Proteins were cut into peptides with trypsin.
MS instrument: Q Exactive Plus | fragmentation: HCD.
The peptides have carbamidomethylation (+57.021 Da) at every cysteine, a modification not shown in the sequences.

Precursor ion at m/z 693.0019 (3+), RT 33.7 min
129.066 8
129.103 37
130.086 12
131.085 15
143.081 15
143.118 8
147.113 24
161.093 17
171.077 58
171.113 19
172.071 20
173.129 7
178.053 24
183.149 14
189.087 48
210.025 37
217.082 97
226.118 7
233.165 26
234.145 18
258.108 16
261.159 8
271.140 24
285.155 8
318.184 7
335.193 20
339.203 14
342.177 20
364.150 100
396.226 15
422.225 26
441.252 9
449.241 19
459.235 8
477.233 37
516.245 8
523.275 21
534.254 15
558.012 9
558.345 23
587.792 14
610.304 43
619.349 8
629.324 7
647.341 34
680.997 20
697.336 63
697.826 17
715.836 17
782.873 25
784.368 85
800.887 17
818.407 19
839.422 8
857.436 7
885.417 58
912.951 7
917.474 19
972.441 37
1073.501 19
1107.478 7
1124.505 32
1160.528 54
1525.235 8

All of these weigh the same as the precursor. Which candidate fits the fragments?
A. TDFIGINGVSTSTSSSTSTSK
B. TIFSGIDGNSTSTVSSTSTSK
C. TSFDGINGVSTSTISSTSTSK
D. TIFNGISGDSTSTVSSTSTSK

Choice A, TDFIGINGVSTSTSSSTSTSK.

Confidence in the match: secure, 99%
Explained peaks: 147.113 (y1+), 234.145 (y2+), 335.193 (y3+), 422.225 (y4+), 523.275 (y5+), 610.304 (y6+), 697.336 (y7+), 784.368 (y8+), 885.417 (y9+), 972.441 (y10+), 1073.501 (y11+), 1160.528 (y12+), 715.836 (y15++), 800.887 (y17++), 857.436 (y18++), 217.082 (b2+), 364.150 (b3+), 477.233 (b4+), 534.254 (b5+), 647.341 (b6+), 818.407 (b8+), 917.474 (b9+), 129.103 (y1-H2O+), 130.086 (y1-NH3+), 516.245 (b5-H2O+), 629.324 (b6-H2O+), 189.087 (a2+), 449.241 (a4+), 619.349 (a6+), 143.118 (int(IG-CO)), 171.113 (int(IG)), 172.071 (int(NG)), 233.165 (int(FI-CO)), 261.159 (int(FI)), 271.140 (int(NGV)), 285.155 (int(GIN)), 318.184 (int(FIG)), 342.177 (int(GING))